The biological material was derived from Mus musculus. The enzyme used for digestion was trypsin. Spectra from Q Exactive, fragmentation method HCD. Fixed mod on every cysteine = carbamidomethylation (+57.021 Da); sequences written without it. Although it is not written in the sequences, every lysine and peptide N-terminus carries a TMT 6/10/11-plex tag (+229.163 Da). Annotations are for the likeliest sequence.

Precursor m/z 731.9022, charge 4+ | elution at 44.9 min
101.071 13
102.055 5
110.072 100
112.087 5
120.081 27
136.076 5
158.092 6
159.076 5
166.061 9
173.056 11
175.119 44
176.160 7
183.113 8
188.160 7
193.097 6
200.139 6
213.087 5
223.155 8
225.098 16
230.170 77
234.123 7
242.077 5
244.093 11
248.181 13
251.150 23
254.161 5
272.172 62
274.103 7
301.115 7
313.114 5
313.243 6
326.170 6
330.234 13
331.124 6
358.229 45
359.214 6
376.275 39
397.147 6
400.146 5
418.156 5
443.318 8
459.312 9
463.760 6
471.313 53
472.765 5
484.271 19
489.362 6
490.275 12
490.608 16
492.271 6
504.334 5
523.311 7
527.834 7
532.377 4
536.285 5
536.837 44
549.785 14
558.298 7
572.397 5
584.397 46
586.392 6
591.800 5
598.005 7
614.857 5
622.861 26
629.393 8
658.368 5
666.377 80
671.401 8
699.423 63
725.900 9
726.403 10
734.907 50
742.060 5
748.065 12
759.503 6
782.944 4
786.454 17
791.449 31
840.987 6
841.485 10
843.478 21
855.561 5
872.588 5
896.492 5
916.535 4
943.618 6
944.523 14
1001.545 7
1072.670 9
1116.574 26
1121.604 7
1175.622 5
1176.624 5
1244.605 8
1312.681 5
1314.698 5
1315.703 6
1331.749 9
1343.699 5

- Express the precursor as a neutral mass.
  From (m/z − 1.00728) × 4 we get 2923.580 Da.

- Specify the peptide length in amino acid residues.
  Number of residues: 23.

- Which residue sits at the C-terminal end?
  R (arginine).

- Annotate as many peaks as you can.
  y1 +R (175.12) | y2 +K (532.38) | y4 +LN (759.50) | y5 +L (872.59) | y6 +A (943.62) | y7 +E (1072.67) | y7^2+ (536.84) | y9^2+ +GD (622.86) | y10 +S (1331.75) | y10^2+ (666.38) | y11^2+ +H (734.91) | y11^3+ (490.28) | y12^2+ +L (791.45) | y13^2+ +V (840.99) | b1 +Q (358.23) | b2 +I (471.31) | b3 +I (584.40) | b4 +D (699.42) | b5 +S (786.45) | b6 +G (843.48) | b7 +T (944.52) | b8 +G (1001.55) | b9 +D (1116.57) | b11 +QV (1343.70) | y1-NH3 (158.09) | y3-NH3 (629.39) | y5-NH3 (855.56) | y7-H2O^2+ (527.83) | y11-H2O^2+ (725.90) | y14-NH3^2+ (896.49) | a1 (330.23) | a2 (443.32) | a7 (916.54) | a11 (1315.70) | internal-GT (159.08) | internal-GD (173.06) | internal-LH-CO (223.16) | internal-HS (225.10) | internal-DQ (244.09) | internal-LH (251.15) | internal-TGD (274.10) | internal-GDQ (301.12) | internal-GTGD (331.12) | internal-HSGD (397.15) | imm Q (101.07) | imm E (102.06) | imm H (110.07) | imm R-NH3 (112.09) | intact tag (230.17) | y11^3+ isotope (490.61) | y11-H2O^2+ isotope (726.40) | y13^2+ isotope (841.49)

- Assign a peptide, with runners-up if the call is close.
  QIIDSGTGDQVLHSGDEALLNKR
Conf.: 0.99

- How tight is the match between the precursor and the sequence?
  The calculated value is m/z 731.9015, and the resulting error is +1.0 ppm.

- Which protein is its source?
  Uncharacterized protein C3orf38 homolog (Q3TTL0), residues 316 to 338.